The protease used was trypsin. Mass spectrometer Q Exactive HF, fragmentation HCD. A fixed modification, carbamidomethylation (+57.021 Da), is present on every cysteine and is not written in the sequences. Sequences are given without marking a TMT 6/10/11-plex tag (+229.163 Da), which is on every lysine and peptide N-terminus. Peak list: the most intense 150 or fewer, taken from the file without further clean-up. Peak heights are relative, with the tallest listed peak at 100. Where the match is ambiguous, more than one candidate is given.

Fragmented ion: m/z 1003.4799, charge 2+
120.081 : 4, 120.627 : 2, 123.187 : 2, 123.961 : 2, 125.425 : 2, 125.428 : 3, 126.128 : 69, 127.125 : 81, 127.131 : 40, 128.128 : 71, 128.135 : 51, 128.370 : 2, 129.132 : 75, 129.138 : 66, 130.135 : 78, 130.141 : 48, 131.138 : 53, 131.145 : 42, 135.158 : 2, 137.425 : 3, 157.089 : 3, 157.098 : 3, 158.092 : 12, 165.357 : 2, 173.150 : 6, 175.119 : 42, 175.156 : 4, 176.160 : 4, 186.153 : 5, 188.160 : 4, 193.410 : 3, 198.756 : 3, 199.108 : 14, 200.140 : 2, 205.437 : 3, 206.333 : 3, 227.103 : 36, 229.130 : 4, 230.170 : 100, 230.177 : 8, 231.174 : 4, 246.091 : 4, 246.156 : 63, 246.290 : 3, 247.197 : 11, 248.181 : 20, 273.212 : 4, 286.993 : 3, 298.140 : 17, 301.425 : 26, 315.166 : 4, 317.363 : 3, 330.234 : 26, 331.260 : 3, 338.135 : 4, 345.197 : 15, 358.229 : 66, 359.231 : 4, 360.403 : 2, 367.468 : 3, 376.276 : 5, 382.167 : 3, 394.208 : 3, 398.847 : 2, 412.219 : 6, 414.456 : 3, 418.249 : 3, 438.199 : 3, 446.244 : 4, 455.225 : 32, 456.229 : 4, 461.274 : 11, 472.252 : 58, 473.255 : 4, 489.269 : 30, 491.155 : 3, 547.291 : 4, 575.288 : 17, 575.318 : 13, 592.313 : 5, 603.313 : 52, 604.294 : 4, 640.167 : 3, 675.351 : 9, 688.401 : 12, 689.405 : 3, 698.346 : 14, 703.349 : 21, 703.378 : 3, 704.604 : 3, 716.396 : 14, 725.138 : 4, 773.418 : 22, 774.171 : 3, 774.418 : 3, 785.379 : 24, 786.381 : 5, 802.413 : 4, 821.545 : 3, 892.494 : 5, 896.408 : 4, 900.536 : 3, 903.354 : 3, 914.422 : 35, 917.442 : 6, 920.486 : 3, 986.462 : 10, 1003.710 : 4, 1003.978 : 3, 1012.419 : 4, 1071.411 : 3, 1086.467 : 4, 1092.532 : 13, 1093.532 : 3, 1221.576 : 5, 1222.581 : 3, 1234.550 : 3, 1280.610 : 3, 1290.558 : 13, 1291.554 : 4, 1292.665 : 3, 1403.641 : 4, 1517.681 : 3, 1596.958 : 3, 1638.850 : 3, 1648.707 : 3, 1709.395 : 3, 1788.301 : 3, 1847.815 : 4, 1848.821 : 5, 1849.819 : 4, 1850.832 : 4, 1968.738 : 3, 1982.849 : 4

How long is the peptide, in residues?
The peptide has 16 residues.

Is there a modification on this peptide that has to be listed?
Nope.

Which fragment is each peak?
Imm-F (120.081), reporter ion (126.128), reporter ion (127.125), reporter ion (127.131), reporter ion (128.128), reporter ion (128.135), reporter ion (129.132), reporter ion (129.138), reporter ion (130.135), reporter ion (130.141), reporter ion (131.138), reporter ion (131.145), y1-NH3 (158.092), y1 (175.119), internal PE-CO (199.108), internal PE (227.103), y2-NH3 (229.130), intact tag (230.170), intact tag isotope (231.174), internal MN (246.091), y2 (246.156), internal PEA (298.140), a1 (330.234), b1 (358.229), b1 isotope (359.231), y4-NH3 (455.225), y4-NH3 isotope (456.229), a2 (461.274), y4 (472.252), y4 isotope (473.255), b2 (489.269), a3 (575.318), b3 (603.313), a4 (688.401), a4 isotope (689.405), y6 (698.346), b4 (716.396), b5 (773.418), b5 isotope (774.418), y7 (785.379), y7 isotope (786.381), a6 (892.494), y8-H2O (896.408), y8 (914.422), b6 (920.486), y9-NH3 (1012.419), y10 (1086.467), b8 (1092.532), b8 isotope (1093.532), b9 (1221.576), b9 isotope (1222.581), y12 (1290.558), y12 isotope (1291.554), y13 (1403.641), y14 (1517.681)

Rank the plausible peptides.
QMNLGFGDESPEPEAR
Assignment confidence: 99%

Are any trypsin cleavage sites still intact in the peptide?
It has none.